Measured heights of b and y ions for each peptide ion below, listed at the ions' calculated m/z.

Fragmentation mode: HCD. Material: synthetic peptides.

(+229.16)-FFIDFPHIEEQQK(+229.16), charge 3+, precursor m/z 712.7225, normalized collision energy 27
376.276 <19> "y1+"
377.239 <3> "b1+"
502.285 <3> "y6++"
504.334 <22> "y2+"
524.307 <3> "b2+"
567.303 <100> "b7++"
570.814 <25> "y7++"
619.341 <27> "y8++"
623.845 <35> "b8++"
632.393 <27> "y3+"
637.391 <2> "b3+"
688.366 <44> "b9++"
692.875 <77> "y9++"
752.418 <72> "b4+"
752.887 <29> "b10++"
761.435 <29> "y4+"
806.930 <2> "y11++"
816.917 <14> "b11++"
880.464 <5> "y12++"
880.946 <10> "b12++"
890.478 <45> "y5+"
899.486 <25> "b5+"
996.539 <2> "b6+"
1003.562 <16> "y6+"
1133.598 <3> "b7+"
1140.621 <4> "y7+"
1237.674 <1> "y8+"

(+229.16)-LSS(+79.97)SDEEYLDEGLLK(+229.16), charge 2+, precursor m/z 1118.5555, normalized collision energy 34
343.254 <45> "b1+"
376.276 <100> "y1+"
430.286 <21> "b2+"
489.360 <37> "y2+"
602.444 <8> "y3+"
659.465 <35> "y4+"
719.387 <11> "y10++"
788.508 <47> "y5+"
799.344 <11> "b5+"
903.535 <22> "y6+"
928.386 <5> "b6+"
1016.619 <16> "y7+"
1057.429 <5> "b7+"
1179.682 <12> "y8+"
1220.492 <5> "b8+"
1308.725 <6> "y9+"
1448.603 <4> "b10+"
1552.794 <6> "y11+"
1639.826 <7> "y12+"

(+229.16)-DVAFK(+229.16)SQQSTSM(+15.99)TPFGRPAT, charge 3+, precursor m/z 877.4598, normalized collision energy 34
120.066 <2> "y1+"
191.103 <3> "y2+"
288.155 <28> "y3+"
345.197 <100> "b1+"
373.203 <2> "y7++"
444.257 <46> "y4+"
501.278 <12> "y5+"
510.318 <38> "b5++"
515.303 <45> "b3+"
553.834 <23> "b6++"
617.863 <40> "b7++"
648.346 <5> "y6+"
662.371 <24> "b4+"
681.893 <42> "b8++"
725.409 <29> "b9++"
745.399 <87> "y7+"
775.933 <21> "b10++"
819.449 <25> "b11++"
846.447 <20> "y8+"
892.966 <7> "b12++"
943.490 <5> "b13++"
1019.629 <5> "b5+"
1094.057 <2> "y18++"
1234.720 <3> "b7+"

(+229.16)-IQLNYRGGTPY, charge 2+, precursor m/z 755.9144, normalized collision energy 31
279.134 <94> "y2+"
343.254 <55> "b1+"
380.182 <5> "y3+"
471.313 <33> "b2+"
509.306 <32> "b6++"
537.817 <4> "b7++"
566.327 <6> "b8++"
584.397 <18> "b3+"
616.851 <40> "b9++"
650.326 <6> "y6+"
665.377 <12> "b10++"
698.440 <25> "b4+"
813.389 <10> "y7+"
861.503 <17> "b5+"
927.432 <25> "y8+"
1040.516 <35> "y9+"
1168.575 <100> "y10+"
1232.695 <20> "b9+"

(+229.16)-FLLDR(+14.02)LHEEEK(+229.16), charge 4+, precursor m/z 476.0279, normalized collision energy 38
376.276 <94> "y1+"
377.239 <27> "b1+"
380.236 <12> "b7+++"
423.250 <15> "b8+++"
444.779 <72> "b5++"
450.735 <4> "y5++"
466.264 <10> "b9+++"
490.323 <27> "b2+"
501.321 <45> "b6++"
505.318 <76> "y2+"
508.958 <1> "y10+++"
509.279 <5> "b10+++"
569.850 <100> "b7++"
592.335 <3> "y7++"
603.407 <5> "b3+"
634.361 <49> "y3+"
649.849 <6> "y8++"
698.893 <6> "b9++"
706.391 <4> "y9++"
718.434 <15> "b4+"
762.933 <4> "y10++"
763.404 <13> "y4+"
1001.635 <1> "b6+"

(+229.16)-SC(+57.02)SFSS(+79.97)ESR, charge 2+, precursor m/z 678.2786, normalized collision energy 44
175.119 <73> "y1+"
262.151 <100> "y2+"
317.202 <19> "b1+"
391.194 <8> "y3+"
477.233 <25> "b2+"
564.265 <56> "b3+"
711.333 <27> "b4+"
798.365 <6> "b5+"

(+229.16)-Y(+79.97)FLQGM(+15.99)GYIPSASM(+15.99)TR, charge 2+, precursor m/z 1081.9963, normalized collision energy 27
175.119 <10> "y1+"
276.167 <6> "y2+"
423.202 <4> "y3+"
473.200 <21> "b1+"
510.234 <8> "y4+"
581.271 <7> "y5+"
620.268 <12> "b2+"
668.303 <3> "y6+"
733.352 <21> "b3+"
765.356 <100> "y7+"
861.411 <31> "b4+"
878.440 <14> "y8+"
918.432 <9> "b5+"
1041.503 <71> "y9+"
1065.468 <11> "b6+"
1098.525 <8> "y10+"
1122.489 <3> "b7+"
1285.553 <16> "b8+"
1302.582 <8> "y12+"
1398.637 <40> "b9+"
1430.640 <4> "y13+"
1690.793 <4> "y15+"

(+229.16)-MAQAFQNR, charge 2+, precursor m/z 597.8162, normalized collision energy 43
175.119 <92> "y1+"
289.162 <13> "y2+"
361.211 <52> "b1+"
417.220 <10> "y3+"
432.248 <48> "b2+"
560.306 <100> "b3+"
564.289 <9> "y4+"
631.344 <95> "b4+"
635.326 <13> "y5+"
763.385 <8> "y6+"
778.412 <22> "b5+"
834.422 <25> "y7+"
906.471 <5> "b6+"

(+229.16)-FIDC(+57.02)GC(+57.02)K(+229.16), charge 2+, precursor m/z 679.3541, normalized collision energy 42
376.276 <25> "y1+"
377.239 <100> "b1+"
490.323 <28> "b2+"
536.306 <11> "y2+"
593.328 <21> "y3+"
605.350 <67> "b3+"
753.359 <59> "y4+"
765.380 <5> "b4+"
822.402 <3> "b5+"
868.385 <28> "y5+"
981.469 <8> "y6+"

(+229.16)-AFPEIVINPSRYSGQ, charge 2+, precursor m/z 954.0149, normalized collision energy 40
147.076 <4> "y1+"
204.098 <3> "y2+"
291.130 <2> "y3+"
301.207 <100> "b1+"
448.276 <42> "b2+"
454.193 <2> "y4+"
545.328 <1> "b3+"
610.294 <2> "y5+"
674.371 <24> "b4+"
697.326 <1> "y6+"
787.455 <18> "b5+"
794.379 <12> "y7+"
886.524 <12> "b6+"
908.422 <6> "y8+"
999.608 <4> "b7+"
1021.506 <6> "y9+"
1113.651 <3> "b8+"
1120.575 <6> "y10+"
1233.659 <6> "y11+"
1362.701 <2> "y12+"
1459.754 <12> "y13+"
1606.822 <3> "y14+"

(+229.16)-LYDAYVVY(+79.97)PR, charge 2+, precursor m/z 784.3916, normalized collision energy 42
175.119 <47> "y1+"
272.172 <78> "y2+"
343.254 <84> "b1+"
506.318 <19> "b2+"
515.201 <23> "y3+"
614.270 <27> "y4+"
621.345 <100> "b3+"
692.382 <75> "b4+"
713.338 <22> "y5+"
855.445 <89> "b5+"
876.402 <14> "y6+"
947.439 <56> "y7+"
954.513 <38> "b6+"
1053.582 <11> "b7+"
1062.466 <9> "y8+"
1225.529 <11> "y9+"
1296.611 <3> "b8+"
1393.664 <6> "b9+"

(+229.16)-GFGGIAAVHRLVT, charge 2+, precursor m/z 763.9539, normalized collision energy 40
110.071 <58> "imm H"
120.066 <4> "y1+"
287.192 <37> "b1+"
434.260 <21> "b2+"
488.319 <15> "y4+"
491.282 <10> "b3+"
520.298 <13> "b9++"
548.303 <31> "b4+"
598.349 <59> "b10++"
625.378 <15> "y5+"
654.891 <18> "b11++"
661.387 <50> "b5+"
704.425 <22> "b12++"
724.446 <5> "y6+"
732.424 <64> "b6+"
795.484 <8> "y7+"
803.461 <100> "b7+"
866.521 <13> "y8+"
902.530 <58> "b8+"
1036.626 <6> "y10+"
1039.589 <16> "b9+"
1093.648 <16> "y11+"
1240.716 <7> "y12+"
1308.774 <8> "b11+"